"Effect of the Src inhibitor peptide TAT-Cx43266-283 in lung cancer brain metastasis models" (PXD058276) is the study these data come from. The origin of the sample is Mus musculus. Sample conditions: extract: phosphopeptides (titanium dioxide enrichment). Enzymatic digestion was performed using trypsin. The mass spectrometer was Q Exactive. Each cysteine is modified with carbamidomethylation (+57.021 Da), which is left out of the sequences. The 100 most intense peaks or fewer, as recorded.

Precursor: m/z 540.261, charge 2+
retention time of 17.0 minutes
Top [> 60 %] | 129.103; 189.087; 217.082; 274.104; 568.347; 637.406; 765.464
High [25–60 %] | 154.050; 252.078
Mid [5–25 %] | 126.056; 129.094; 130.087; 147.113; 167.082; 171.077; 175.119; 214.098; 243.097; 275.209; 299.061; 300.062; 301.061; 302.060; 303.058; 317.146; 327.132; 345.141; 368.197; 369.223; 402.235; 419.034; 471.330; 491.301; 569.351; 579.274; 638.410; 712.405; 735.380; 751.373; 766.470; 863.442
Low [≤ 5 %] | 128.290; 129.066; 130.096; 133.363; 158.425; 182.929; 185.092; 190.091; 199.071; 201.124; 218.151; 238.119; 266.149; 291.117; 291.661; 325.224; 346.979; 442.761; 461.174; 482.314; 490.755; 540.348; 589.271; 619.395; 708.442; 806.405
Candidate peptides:
  SEGAPS[Phospho]PVKK [0.99]
Modified residues: phosphorylation on S6; Molecular formula: C43H75N12O18P; Theoretical neutral mass: 1078.5060 Da; Intensity explained: 65%; Protein match: Protein ELYS (Ahctf1, Q8CJF7); Residues: 1376-1385; Organism: Mus musculus
Assigned peaks: y1 = 147.113, y2 = 275.209, y4 = 471.330, y6 = 735.380, y6(2+) = 368.197, y8 = 863.442, b2 = 217.082, b3 = 274.104, b4 = 345.141, y1-H2O = 129.103, y1-NH3 = 130.087, y6-H3PO4 = 637.406, y7-H3PO4 = 708.442, y8-H3PO4 = 765.464, b2-H2O = 199.071, b4-H2O = 327.132, a2 = 189.087, a4 = 317.146, internal-GA = 129.066, internal-PVK = 325.224, a2 13C = 190.091, y6-H3PO4 13C = 638.410, y8-H3PO4 13C = 766.470